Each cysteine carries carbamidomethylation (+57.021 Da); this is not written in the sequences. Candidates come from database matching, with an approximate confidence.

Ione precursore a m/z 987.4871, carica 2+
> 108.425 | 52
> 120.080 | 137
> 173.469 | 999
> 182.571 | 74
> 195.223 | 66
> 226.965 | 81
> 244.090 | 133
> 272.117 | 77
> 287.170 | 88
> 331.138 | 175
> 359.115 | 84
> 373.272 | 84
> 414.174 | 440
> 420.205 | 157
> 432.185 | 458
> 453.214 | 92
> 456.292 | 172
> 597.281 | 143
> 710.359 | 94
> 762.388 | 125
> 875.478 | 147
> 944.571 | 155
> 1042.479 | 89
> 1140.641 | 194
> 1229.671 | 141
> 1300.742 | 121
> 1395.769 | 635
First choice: DQDADEALQILTQISDAK
ID confidence: fairly confident, 90%
Also possible: nothing close
Modifications: none | Formula: C82H136N22O34 | Monoisotopic mass: 1972.9589 Da | Mass error: +0.4 ppm | Matched intensity: 15% | Cleavages seen: 6 of 17 | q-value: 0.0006 | Precursor neutral mass: 1972.960 Da
Ions assigned: 420.205 [y4], 762.388 [y7 +TQI], 875.478 [y8 +L], 1300.742 [y12], 244.090 [b2 +DQ], 359.115 [b3 +D]

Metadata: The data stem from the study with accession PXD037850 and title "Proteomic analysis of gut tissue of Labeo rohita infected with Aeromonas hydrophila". Species sampled: Labeo rohita. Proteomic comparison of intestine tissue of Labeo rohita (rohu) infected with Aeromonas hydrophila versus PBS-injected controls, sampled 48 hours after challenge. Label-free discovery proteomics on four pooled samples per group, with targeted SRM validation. The sample: material: intestine tissue; treatment: vehicle (PBS injection); time: 48 hours post infection. The digesting enzyme was trypsin. The measurements used Orbitrap Fusion as the mass spectrometer and HCD for fragmentation.